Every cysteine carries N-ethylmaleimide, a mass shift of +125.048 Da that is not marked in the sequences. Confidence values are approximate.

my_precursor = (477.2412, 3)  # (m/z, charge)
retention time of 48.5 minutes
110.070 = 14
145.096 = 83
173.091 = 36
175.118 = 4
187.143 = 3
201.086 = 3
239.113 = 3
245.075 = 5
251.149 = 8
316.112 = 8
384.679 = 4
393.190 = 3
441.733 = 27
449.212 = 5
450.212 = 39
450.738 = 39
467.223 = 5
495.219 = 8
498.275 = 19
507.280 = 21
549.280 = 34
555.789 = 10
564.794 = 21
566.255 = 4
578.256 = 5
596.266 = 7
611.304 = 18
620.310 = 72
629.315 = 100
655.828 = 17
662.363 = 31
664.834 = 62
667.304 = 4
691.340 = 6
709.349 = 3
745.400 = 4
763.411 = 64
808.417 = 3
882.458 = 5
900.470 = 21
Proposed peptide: TAEDIHTLVGMSR, probability 0.99
Modified residues: none
Bond coverage: 11 of 12
Protein's organism: Rhodotorula toruloides
Neutral mass: 1428.702 Da
Order not fixed by the main ion series: M11-S12
Peaks accounted for:
| m/z | ion |
|---|---|
| 110.07 | immonium H |
| 145.10 | a2 |
| 173.09 | b2 |
| 175.12 | y1 |
| 201.09 | internal-AE |
| 239.11 | internal-HT |
| 245.08 | internal-ED |
| 251.15 | internal-IH |
| 316.11 | internal-AED |
| 384.68 | b7²⁺ |
| 393.19 | y3 |
| 441.73 | y8-H2O²⁺ |
| 450.21 | y4 |
| 450.74 | y8²⁺ |
| 467.22 | internal-DIHT |
| 495.22 | internal-EDIH |
| 498.28 | y9-H2O²⁺ |
| 507.28 | y9²⁺ |
| 549.28 | y5 |
| 555.79 | y10-H2O²⁺ |
| 564.79 | y10²⁺ |
| 620.31 | y11-H2O²⁺ |
| 629.32 | y11²⁺ |
| 655.83 | y12-H2O²⁺ |
| 662.36 | y6 |
| 664.83 | y12²⁺ |
| 667.30 | b6 |
| 745.40 | y7-H2O |
| 763.41 | y7 |
| 882.46 | y8-H2O |
| 900.47 | y8 |

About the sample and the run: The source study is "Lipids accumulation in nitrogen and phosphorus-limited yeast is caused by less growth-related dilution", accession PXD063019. Organisms in this study: Yarrowia lipolytica and Rhodotorula toruloides. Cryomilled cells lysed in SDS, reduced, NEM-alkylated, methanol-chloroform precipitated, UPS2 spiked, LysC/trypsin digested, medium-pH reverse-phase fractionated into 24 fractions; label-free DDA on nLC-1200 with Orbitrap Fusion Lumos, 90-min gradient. Sample details: strain: IFO0880; material: cells; method: label-free data-dependent acquisition, Orbitrap Fusion Lumos. Proteins were proteolysed with trypsin. Peptide fragmentation: HCD.